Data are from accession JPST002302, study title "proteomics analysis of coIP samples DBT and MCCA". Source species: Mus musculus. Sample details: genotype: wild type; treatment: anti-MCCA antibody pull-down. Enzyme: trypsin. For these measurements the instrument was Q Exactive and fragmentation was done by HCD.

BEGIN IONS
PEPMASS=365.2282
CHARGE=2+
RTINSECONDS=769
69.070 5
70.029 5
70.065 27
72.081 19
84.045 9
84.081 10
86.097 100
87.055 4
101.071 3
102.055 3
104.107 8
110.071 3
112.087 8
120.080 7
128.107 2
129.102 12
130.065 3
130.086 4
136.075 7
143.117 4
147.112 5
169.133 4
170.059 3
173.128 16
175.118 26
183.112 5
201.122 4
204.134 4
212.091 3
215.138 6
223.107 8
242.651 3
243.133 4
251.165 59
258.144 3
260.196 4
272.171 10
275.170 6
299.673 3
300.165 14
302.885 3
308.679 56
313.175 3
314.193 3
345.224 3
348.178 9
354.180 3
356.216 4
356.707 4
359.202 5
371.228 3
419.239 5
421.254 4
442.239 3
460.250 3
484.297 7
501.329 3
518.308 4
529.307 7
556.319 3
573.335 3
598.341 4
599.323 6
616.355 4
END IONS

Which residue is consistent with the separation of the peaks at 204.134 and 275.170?
The gap comes to 71.036. The residue that fits is alanine (A), residue mass 71.037.

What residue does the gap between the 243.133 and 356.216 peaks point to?
The difference is 113.083, which corresponds to leucine or isoleucine (L/I), residue mass 113.084.

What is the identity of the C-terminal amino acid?
Lysine, i.e. K.

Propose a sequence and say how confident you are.
LELVAGK, probability 0.98

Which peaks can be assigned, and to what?
147.112 = y1, 204.134 = y2, 275.170 = y3, 243.133 = b2, 356.216 = b3, 129.102 = y1-H2O, 130.086 = y1-NH3, 258.144 = y3-NH3, 215.138 = a2, 72.081 = immonium V, 84.045 = immonium E-H2O, 84.081 = immonium K-NH3, 86.097 = immonium L/I, 102.055 = immonium E